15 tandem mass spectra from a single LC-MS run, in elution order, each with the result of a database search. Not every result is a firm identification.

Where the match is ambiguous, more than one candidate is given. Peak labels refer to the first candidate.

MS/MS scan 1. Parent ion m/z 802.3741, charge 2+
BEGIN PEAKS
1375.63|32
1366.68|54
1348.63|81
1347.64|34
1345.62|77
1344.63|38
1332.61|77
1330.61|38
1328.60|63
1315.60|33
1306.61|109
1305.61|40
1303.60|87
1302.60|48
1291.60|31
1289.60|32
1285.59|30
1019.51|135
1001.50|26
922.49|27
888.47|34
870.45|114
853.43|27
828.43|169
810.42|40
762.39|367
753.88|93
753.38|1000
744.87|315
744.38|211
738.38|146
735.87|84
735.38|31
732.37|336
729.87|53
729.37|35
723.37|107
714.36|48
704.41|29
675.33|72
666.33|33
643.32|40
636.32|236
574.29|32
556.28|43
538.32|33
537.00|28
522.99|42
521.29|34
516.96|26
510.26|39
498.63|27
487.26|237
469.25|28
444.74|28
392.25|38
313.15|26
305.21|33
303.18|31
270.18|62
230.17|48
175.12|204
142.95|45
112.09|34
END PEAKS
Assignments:
- y1, 175.12
- y2, 303.18
- y4, 487.26
- b1, 392.25
- b2, 521.29
- b3, 636.32
- y4-H2O, 469.25
- y5-H3PO4, 556.28
- y6-H3PO4, 643.32
- y8-H3PO4, 870.45
- b7-H3PO4, 1019.51
- b7-H3PO4++, 510.26
- b10-H3PO4++, 666.33
- p-H3PO4++, 753.38
- internal PSQ, 313.15
- imm(R-NH3), 112.09
- intact tag, 305.21
Rank 1: (+304.21)-SEDARSS(+79.97)PSQR
Assignment confidence: fairly high, 85%
Runners-up: (+304.21)-SEDARS(+79.97)SPSQR, very low, 10%
Localization is not certain.

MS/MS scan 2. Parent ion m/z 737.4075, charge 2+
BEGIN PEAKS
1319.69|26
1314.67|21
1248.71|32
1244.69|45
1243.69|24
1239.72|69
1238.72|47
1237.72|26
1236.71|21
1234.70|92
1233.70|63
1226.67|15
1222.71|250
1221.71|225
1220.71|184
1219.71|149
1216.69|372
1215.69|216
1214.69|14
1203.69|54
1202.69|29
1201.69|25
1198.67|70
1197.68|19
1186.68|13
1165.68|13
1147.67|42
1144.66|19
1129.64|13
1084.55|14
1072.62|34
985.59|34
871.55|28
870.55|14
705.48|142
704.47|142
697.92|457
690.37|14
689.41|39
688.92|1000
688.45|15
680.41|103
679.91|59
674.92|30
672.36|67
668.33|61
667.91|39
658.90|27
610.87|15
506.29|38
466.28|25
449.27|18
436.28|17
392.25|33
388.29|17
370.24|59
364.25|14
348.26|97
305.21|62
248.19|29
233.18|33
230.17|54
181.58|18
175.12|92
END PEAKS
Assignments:
- y1, 175.12
- y3, 704.47
- b1, 392.25
- b2, 449.27
- b3, 506.29
- y5-H3PO4, 870.55
- b5-H3PO4, 672.36
- a1, 364.25
- intact tag, 305.21
Rank 1: (+304.21)-SGGPS(+79.97)PK(+304.21)R
Assignment confidence: fairly high, 90%

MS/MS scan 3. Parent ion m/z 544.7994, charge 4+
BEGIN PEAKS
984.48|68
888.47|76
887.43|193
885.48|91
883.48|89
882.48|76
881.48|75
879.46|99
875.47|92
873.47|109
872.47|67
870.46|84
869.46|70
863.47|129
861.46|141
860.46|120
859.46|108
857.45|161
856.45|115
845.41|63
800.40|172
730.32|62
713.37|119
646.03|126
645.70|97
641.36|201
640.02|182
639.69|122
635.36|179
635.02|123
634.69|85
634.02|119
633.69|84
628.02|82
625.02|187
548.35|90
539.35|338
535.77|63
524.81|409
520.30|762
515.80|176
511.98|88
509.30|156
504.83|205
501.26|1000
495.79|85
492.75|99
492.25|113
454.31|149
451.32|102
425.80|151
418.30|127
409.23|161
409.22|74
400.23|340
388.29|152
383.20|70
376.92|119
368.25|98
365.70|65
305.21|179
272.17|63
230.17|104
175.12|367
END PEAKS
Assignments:
- y1, 175.12
- y3, 400.23
- y6++, 365.70
- y7++, 409.22
- y9++, 501.26
- b1, 418.30
- b2++, 425.80
- b3++, 454.31
- y3-NH3, 383.20
- y6-NH3, 713.37
- y7-NH3, 800.40
- y8-NH3, 887.43
- y9-NH3, 984.48
- y9-H2O++, 492.25
- y9-NH3++, 492.75
- y10-H3PO4++, 535.77
- b5-H3PO4++, 539.35
- p-H3PO4++++, 520.30
- intact tag, 305.21
Rank 1: (+304.21)-LK(+304.21)GTS(+79.97)PSSSSRPQR
Assignment confidence: fairly high, 95%

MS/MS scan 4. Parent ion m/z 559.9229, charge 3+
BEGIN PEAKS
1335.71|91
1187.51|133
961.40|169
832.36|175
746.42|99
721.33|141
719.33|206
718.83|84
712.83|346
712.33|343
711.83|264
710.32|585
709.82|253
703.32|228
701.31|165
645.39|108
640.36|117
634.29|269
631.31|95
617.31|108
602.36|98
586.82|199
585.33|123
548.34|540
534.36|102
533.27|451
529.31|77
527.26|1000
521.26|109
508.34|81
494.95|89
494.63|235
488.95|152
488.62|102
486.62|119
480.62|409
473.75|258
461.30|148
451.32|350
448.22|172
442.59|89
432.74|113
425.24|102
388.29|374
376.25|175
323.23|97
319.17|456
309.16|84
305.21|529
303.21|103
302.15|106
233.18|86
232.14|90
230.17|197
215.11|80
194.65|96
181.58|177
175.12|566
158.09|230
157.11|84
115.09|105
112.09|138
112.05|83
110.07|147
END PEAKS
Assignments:
- y1, 175.12
- y2, 232.14
- y3, 319.17
- y4, 448.22
- y5, 634.29
- b1, 376.25
- y1-H2O, 157.11
- y1-NH3, 158.09
- y2-NH3, 215.11
- y3-NH3, 302.15
- y6-H3PO4, 703.32
- y7-H3PO4, 832.36
- y8-H3PO4, 961.40
- b3-NH3, 602.36
- b6-H3PO4++, 473.75
- b8-H3PO4++, 631.31
- p-H3PO4+++, 527.26
- imm(R-NH3), 112.09
- intact tag, 305.21
Rank 1: (+304.21)-ASREES(+79.97)WESGR
Assignment confidence: high, 98%

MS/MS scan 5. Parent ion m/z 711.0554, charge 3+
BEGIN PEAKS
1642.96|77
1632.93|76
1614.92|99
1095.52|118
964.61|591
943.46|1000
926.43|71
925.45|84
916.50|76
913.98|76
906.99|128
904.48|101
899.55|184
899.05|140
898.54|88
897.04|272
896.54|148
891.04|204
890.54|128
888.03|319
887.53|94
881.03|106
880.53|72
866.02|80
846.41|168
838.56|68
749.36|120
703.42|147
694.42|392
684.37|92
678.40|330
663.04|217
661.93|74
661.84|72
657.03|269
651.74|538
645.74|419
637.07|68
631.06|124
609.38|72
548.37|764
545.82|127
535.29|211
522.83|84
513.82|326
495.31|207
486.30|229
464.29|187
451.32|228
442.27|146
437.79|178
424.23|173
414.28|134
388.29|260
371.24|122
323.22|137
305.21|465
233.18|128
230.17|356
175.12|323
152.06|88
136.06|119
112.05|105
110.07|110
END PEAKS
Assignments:
- y1, 451.32
- y2, 548.37
- y6++, 535.29
- b2, 838.56
- y6-H3PO4++, 486.30
- b4-H3PO4, 964.61
- b6-H3PO4++, 609.38
- p-H3PO4+++, 678.40
- intact tag, 305.21
Rank 1: (+304.21)-TK(+304.21)GS(+79.97)PRTS(+79.97)PK(+304.21)
Assignment confidence: fairly high, 85%
Runners-up: (+304.21)-TK(+304.21)GS(+79.97)PRT(+79.97)SPK(+304.21), very low, 10%
Localization is not certain.

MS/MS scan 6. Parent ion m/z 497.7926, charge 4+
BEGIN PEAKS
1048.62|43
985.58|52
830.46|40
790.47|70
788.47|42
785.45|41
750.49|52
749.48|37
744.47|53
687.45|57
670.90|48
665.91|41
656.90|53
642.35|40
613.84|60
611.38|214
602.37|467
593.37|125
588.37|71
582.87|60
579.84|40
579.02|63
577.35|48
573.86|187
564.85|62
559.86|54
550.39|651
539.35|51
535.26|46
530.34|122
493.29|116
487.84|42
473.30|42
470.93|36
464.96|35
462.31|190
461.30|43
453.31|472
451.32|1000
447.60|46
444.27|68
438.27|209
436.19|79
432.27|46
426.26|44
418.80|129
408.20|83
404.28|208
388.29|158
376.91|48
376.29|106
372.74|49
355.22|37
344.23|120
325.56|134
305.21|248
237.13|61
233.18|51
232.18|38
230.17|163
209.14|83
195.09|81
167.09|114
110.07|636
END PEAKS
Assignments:
- y1, 451.32
- y2, 550.39
- y3, 687.45
- y3++, 344.23
- y4, 744.47
- y4++, 372.74
- y7, 985.58
- y7++, 493.29
- b1, 404.28
- b2++, 418.80
- b3-H3PO4++, 453.31
- b5-H3PO4++, 530.34
- b6-H3PO4++, 573.86
- b6-H2O++, 613.84
- b7-H3PO4++, 602.37
- b7-H2O++, 642.35
- b8-H3PO4++, 670.90
- a1, 376.29
- p-H3PO4++++, 473.30
- internal GH-CO, 167.09
- internal GH, 195.09
- internal HV-CO, 209.14
- internal HV, 237.13
- internal PGSGH, 436.19
- internal PGSGHV, 535.26
- imm(H), 110.07
- intact tag, 305.21
Rank 1: (+304.21)-VK(+304.21)S(+79.97)PGSGHVK(+304.21)
Assignment confidence: high, 99%

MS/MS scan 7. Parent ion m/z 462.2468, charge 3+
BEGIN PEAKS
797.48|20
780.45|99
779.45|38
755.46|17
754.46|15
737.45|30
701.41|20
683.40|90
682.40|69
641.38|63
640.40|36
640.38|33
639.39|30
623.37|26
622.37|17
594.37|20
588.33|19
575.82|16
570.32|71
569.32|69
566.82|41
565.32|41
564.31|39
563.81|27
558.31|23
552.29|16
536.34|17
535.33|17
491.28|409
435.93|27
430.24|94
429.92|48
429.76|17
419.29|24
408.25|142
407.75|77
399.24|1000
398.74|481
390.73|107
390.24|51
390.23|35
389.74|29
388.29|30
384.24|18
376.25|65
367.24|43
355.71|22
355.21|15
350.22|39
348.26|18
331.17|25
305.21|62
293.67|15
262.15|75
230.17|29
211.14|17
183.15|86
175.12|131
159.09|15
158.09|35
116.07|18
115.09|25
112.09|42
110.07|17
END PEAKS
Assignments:
- y1, 175.12
- y2, 262.15
- b1, 376.25
- b2, 491.28
- b3, 588.33
- b4, 701.41
- y1-NH3, 158.09
- y3-H3PO4, 331.17
- y4-H3PO4, 430.24
- y5-H3PO4++, 293.67
- y6-H3PO4++, 350.22
- y7-H3PO4++, 398.74
- b3-H2O, 570.32
- b4-H2O, 683.40
- a1, 348.26
- internal PLR, 367.24
- imm(R-NH3), 112.09
- intact tag, 305.21
Rank 1: (+304.21)-ADPLRVS(+79.97)SR
Assignment confidence: fairly high, 90%
Runners-up: (+304.21)-ADPLRVSS(+79.97)R, very low, 10%
Localization is not certain.

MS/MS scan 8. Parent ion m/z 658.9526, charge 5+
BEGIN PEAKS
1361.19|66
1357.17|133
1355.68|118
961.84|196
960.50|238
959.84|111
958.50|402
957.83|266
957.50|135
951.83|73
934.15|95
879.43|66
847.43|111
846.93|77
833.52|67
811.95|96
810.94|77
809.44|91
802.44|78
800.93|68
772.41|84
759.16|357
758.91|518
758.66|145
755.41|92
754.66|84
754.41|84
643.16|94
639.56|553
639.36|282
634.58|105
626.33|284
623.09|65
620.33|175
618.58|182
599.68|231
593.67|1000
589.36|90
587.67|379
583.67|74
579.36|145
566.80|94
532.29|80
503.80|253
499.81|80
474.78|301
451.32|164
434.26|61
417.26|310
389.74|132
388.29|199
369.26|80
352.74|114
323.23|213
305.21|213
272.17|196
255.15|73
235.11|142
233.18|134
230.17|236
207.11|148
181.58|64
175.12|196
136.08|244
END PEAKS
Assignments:
- y1, 175.12
- y2, 272.17
- y3++, 352.74
- y4, 833.52
- y4++, 417.26
- y5++, 474.78
- y6++, 532.29
- b1++, 369.26
- b4++, 499.81
- y2-NH3, 255.15
- y7-H3PO4++, 566.80
- p-H3PO4^5, 639.36
- intact tag, 305.21
- p-H3PO4^5 13C, 639.56
Rank 1: (+304.21)-K(+304.21)SSSISEEK(+304.21)GDS(+79.97)DDEK(+304.21)PR
Assignment confidence: fairly high, 90%
Runners-up: (+304.21)-K(+304.21)SSSIS(+79.97)EEK(+304.21)GDSDDEK(+304.21)PR, very low, 5%
Localization is not certain.

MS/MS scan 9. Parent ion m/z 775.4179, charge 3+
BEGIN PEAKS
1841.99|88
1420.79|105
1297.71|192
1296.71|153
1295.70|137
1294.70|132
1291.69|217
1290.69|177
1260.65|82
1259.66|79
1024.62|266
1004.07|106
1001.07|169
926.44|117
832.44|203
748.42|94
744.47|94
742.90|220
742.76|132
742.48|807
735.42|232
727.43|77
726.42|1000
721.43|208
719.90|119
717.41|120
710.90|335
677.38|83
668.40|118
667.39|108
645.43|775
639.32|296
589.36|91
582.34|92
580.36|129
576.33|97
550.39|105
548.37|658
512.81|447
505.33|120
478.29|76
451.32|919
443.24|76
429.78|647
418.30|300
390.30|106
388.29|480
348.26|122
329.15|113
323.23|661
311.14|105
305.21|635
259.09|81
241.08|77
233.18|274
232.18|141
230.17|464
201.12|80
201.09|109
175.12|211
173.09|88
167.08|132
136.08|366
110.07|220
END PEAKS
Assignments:
- y1, 451.32
- y2, 548.37
- y3, 645.43
- y4, 742.48
- b1, 418.30
- b2, 505.33
- b4-CH4SO, 717.41
- b5-CH4SO, 832.44
- b8-H3PO4++, 742.90
- a1, 390.30
- p-H3PO4+++, 742.76
- intact tag, 305.21
Rank 1: (+304.21)-LSM(+15.99)EDSK(+304.21)S(+79.97)PPPK(+304.21)
Assignment confidence: medium, 65%
Runners-up: (+304.21)-LSM(+15.99)EDS(+79.97)K(+304.21)SPPPK(+304.21), very low, 30%
Localization is not certain.

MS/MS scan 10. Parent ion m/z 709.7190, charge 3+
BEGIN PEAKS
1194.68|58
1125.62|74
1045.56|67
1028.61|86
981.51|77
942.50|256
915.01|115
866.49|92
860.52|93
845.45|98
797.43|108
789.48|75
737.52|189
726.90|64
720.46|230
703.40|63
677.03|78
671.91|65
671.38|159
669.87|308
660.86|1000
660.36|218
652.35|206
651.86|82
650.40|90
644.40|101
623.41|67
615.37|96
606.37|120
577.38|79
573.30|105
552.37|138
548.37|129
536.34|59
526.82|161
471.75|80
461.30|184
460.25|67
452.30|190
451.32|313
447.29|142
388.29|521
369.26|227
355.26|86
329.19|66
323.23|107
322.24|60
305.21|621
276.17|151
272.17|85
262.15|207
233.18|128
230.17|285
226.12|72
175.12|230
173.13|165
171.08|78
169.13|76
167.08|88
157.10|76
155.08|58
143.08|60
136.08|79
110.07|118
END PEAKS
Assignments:
- y1, 451.32
- y2, 552.37
- y3, 623.41
- y4, 720.46
- b1, 737.52
- b1++, 369.26
- y3-NH3, 606.37
- y5-H3PO4, 789.48
- y6-H3PO4, 860.52
- y8-H3PO4, 1028.61
- b3-H3PO4++, 452.30
- b5-H3PO4++, 536.34
- intact tag, 305.21
Rank 1: (+304.21)-K(+304.21)PS(+79.97)PAAS(+79.97)PATK(+304.21)
Assignment confidence: high, 99%

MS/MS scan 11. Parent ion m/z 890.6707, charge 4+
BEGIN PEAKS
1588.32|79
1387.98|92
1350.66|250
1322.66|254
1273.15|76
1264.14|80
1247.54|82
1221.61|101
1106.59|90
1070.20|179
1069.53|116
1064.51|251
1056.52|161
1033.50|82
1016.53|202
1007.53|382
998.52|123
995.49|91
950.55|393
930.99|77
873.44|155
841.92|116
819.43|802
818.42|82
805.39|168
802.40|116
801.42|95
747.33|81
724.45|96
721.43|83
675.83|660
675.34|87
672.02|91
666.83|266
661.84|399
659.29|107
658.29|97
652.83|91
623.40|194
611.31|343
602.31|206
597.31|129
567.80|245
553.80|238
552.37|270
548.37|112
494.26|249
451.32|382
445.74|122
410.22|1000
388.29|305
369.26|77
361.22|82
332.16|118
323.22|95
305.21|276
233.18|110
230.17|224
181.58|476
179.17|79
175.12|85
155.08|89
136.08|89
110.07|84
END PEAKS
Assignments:
- y1, 451.32
- y2, 552.37
- y3, 623.40
- y4, 724.45
- y6, 950.55
- b5, 819.43
- b5++, 410.22
- b6++, 445.74
- b7++, 494.26
- b8++, 567.80
- b9, 1221.61
- b9++, 611.31
- b10, 1350.66
- b10++, 675.83
- y8-H3PO4, 1106.59
- y8-H3PO4++, 553.80
- y17-H3PO4++, 1056.52
- b5-H2O, 801.42
- b5-NH3, 802.40
- b6-NH3, 873.44
- b9-H2O++, 602.31
- b10-H2O++, 666.83
- a10, 1322.66
- internal PG, 155.08
- internal PFS, 332.16
- intact tag, 305.21
Rank 1: (+304.21)-RGEGDAPFSEPGTTS(+79.97)TQRPSS(+79.97)PETATK(+304.21)
Assignment confidence: very low, 20%
Runners-up: (+304.21)-RGEGDAPFSEPGTT(+79.97)STQRPSS(+79.97)PETATK(+304.21), very low, 15%; (+304.21)-RGEGDAPFSEPGTTST(+79.97)QRPSS(+79.97)PETATK(+304.21), very low, 15%; (+304.21)-RGEGDAPFSEPGT(+79.97)TSTQRPSS(+79.97)PETATK(+304.21), very low, 10%; anything else, low, 40%
Localization is not certain.

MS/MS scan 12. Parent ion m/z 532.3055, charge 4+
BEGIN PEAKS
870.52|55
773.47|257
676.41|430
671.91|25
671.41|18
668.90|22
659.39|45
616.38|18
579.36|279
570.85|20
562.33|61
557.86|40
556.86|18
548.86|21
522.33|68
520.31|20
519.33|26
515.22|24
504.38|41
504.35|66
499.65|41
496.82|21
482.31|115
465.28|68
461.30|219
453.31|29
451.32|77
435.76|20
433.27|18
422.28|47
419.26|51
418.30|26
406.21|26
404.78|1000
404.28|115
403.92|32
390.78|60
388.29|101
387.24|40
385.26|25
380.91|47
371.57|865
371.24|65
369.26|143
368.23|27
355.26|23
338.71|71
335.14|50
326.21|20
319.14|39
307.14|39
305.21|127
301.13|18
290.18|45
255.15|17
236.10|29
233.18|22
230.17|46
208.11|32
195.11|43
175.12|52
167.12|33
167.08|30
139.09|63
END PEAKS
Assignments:
- y1, 175.12
- y3, 385.26
- y4, 482.31
- y5, 579.36
- y5++, 290.18
- y6, 676.41
- y6++, 338.71
- y7, 773.47
- y7++, 387.24
- y8, 870.52
- y8++, 435.76
- b1++, 369.26
- b2++, 404.78
- b3++, 453.31
- b4++, 496.82
- y3-NH3, 368.23
- y4-NH3, 465.28
- y5-NH3, 562.33
- y6-NH3, 659.39
- internal PP-CO, 167.12
- internal PP, 195.11
- intact tag, 305.21
Rank 1: (+304.21)-K(+304.21)APSS(+79.97)PPPPPPPLR
Assignment confidence: fairly high, 95%

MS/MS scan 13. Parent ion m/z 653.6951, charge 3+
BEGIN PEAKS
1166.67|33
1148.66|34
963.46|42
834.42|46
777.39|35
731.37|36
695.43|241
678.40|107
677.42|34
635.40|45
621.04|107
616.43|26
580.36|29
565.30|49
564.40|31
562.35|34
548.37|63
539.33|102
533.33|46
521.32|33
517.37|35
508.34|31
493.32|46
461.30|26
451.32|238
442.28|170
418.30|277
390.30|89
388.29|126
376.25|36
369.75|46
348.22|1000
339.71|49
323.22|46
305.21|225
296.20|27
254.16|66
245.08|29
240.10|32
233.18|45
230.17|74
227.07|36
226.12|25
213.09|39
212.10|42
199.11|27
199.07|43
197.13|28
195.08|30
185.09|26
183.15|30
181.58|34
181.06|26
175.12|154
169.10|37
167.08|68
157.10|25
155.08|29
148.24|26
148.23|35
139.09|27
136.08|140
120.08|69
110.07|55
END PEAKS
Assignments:
- y1, 175.12
- y4, 442.28
- y6, 695.43
- y6++, 348.22
- b1, 418.30
- y6-NH3, 678.40
- y6-NH3++, 339.71
- b9-H3PO4, 1166.67
- a1, 390.30
- p-H3PO4+++, 621.04
- internal GP, 155.08
- internal PD-CO, 185.09
- internal PD, 213.09
- internal PR, 254.16
- internal PRPGL, 521.32
- intact tag, 305.21
Rank 1: (+304.21)-LPS(+79.97)SLLGPDPRPGLR
Assignment confidence: low, 50%
Runners-up: (+304.21)-LPSS(+79.97)LLGPDPRPGLR, low, 40%
Localization is not certain.

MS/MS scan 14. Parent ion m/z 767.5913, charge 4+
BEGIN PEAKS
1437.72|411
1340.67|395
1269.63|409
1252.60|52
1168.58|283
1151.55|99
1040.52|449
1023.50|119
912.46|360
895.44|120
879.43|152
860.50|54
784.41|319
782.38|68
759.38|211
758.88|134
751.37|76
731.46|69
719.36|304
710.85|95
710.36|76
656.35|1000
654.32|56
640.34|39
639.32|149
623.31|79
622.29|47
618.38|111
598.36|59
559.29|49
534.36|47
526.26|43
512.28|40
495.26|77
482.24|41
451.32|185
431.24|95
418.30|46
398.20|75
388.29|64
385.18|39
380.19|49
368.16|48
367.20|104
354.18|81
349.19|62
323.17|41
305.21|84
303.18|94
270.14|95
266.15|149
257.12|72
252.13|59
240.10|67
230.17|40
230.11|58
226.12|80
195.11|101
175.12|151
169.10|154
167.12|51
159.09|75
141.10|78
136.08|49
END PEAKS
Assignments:
- y1, 451.32
- y2, 598.36
- b1, 418.30
- b3, 618.38
- b4, 731.46
- b5, 860.50
- y2-CH4SO, 534.36
- imm(W), 159.09
- intact tag, 305.21
Rank 1: (+304.21)-IAELEEEQS(+79.97)QGS(+79.97)TTNSDWM(+15.99)K(+304.21)
Assignment confidence: very low, 15%
Runners-up: (+304.21)-IAELEEEQS(+79.97)QGSTTNS(+79.97)DWM(+15.99)K(+304.21), very low, 10%; (+304.21)-IAELEEEQSQGSTT(+79.97)NS(+79.97)DWM(+15.99)K(+304.21), very low, 10%; (+304.21)-IAELEEEQSQGS(+79.97)TTNS(+79.97)DWM(+15.99)K(+304.21), very low, 10%; anything else, low, 55%
Localization is not certain.

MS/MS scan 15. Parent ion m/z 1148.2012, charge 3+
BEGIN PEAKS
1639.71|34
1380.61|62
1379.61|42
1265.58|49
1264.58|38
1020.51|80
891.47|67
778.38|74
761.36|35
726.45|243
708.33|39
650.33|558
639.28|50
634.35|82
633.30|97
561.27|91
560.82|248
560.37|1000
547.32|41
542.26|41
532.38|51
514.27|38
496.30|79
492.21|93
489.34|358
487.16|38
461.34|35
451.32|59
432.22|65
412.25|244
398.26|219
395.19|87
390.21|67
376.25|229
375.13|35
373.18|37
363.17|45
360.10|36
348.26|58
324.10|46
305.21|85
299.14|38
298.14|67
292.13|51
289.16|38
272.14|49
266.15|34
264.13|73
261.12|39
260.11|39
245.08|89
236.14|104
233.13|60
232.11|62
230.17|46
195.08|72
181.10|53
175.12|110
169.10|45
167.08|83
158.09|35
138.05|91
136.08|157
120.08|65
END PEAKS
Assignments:
- y1, 175.12
- y2, 289.16
- y3, 390.21
- y5, 650.33
- y6, 778.38
- y7, 891.47
- y8, 1020.51
- y10, 1264.58
- y11, 1379.61
- b1, 376.25
- b2, 489.34
- b3, 560.37
- y1-NH3, 158.09
- y2-NH3, 272.14
- y3-NH3, 373.18
- y5-NH3, 633.30
- y6-NH3, 761.36
- b5-H3PO4, 726.45
- a1, 348.26
- a2, 461.34
- a3, 532.38
- internal AP, 169.10
- internal C(+57.02)V-CO, 232.11
- internal PY-CO, 233.13
- internal DE, 245.08
- internal C(+57.02)V, 260.11
- internal PY, 261.12
- internal PPA, 266.15
- internal PAE, 298.14
- internal YC(+57.02), 324.10
- internal DED, 360.10
- internal C(+57.02)VD, 375.13
- internal PPAE, 395.19
- internal YYC(+57.02), 487.16
- internal PPAEF, 542.26
- imm(F), 120.08
- imm(Y), 136.08
- intact tag, 305.21
- y10 13C, 1265.58
- y11 13C, 1380.61
Rank 1: (+304.21)-ALAPS(+79.97)PPAEFIYYC(+57.02)VDEDELQPYTNR
Assignment confidence: high, 99%

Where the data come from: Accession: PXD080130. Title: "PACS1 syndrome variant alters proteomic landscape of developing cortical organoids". Sample from Homo sapiens. Sample conditions: material: cortical organoids. The sample was digested using trypsin. MS2 spectra: HCD, acquired on Orbitrap Fusion Lumos.